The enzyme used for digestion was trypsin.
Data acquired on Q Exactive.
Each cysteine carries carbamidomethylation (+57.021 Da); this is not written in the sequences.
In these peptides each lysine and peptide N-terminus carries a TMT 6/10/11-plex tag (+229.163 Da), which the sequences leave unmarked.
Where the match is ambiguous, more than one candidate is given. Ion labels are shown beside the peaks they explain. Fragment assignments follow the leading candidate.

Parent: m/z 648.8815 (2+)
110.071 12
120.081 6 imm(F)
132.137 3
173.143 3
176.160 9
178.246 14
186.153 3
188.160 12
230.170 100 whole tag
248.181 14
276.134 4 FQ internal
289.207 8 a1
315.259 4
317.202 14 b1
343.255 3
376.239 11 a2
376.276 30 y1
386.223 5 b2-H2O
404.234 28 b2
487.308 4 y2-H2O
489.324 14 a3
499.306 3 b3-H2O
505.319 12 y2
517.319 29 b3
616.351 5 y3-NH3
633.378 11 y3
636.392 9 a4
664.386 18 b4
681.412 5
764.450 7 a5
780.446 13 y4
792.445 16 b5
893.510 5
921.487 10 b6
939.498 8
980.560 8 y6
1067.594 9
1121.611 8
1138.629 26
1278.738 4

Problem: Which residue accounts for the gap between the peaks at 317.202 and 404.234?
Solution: Observed 87.032, residue mass 87.032, matched to serine (S).

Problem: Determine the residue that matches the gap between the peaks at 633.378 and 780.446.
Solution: Observed 147.068, residue mass 147.068, matched to phenylalanine (F).

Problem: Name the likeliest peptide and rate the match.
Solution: SSLFQEK
P(correct): 99%